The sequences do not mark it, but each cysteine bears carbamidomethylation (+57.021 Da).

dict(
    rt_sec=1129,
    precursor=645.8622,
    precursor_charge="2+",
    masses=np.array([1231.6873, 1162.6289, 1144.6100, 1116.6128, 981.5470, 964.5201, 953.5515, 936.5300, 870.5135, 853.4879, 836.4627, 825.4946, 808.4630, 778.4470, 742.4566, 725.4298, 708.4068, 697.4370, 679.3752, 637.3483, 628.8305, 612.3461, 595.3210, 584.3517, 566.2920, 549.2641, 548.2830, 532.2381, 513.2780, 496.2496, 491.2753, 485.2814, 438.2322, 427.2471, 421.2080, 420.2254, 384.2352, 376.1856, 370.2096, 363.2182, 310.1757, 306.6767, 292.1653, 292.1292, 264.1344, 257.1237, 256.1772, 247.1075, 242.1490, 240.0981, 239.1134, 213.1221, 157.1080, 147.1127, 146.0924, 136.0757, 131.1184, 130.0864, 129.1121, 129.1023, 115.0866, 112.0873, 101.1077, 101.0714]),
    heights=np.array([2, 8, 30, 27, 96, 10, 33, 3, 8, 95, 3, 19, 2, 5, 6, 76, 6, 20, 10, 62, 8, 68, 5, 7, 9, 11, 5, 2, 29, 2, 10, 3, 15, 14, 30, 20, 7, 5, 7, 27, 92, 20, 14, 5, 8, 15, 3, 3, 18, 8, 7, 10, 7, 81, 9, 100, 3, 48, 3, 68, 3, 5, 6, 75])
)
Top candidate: RVQEVLQQYK
Confidence: confident
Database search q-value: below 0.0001 | Species: Caulobacter vibrioides
Labelled peaks: 101.0714 Q immonium; 101.1077 K immonium; 112.0873 R-NH3 immonium; 129.1023 y1-H2O; 129.1121 a1; 130.0864 y1-NH3; 136.0757 Y immonium; 147.1127 y1; 242.1490 internal LQ; 256.1772 b2; 257.1237 internal QQ; 264.1344 internal QY-CO; 292.1292 internal QY; 292.1653 y2-H2O; 306.6767 b5++; 310.1757 y2; 363.2182 b6++; 370.2096 internal LQQ; 384.2352 b3; 420.2254 y3-H2O; 421.2080 y3-NH3; 427.2471 b7++; 438.2322 y3; 485.2814 a4; 491.2753 b8++; 496.2496 b4-NH3; 513.2780 b4; 548.2830 y4-H2O; 549.2641 y4-NH3; 566.2920 y4; 584.3517 a5; 595.3210 b5-NH3; 612.3461 b5; 637.3483 parent-NH3++; 679.3752 y5; 697.4370 a6; 708.4068 b6-NH3; 725.4298 b6; 778.4470 y6; 825.4946 a7; 836.4627 b7-NH3; 853.4879 b7; 953.5515 a8; 964.5201 b8-NH3; 981.5470 b8; 1116.6128 y9-H2O; 1144.6100 b9

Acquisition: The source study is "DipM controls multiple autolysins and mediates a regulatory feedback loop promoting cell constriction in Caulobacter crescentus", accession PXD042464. organism=Caulobacter vibrioides. Sample conditions: strain: NA1000 derivative; material: cells; extract: anti-FLAG co-immunoprecipitation after formaldehyde crosslinking. The proteins had been digested by trypsin. Instrument = Q Exactive Plus; fragmentation = HCD.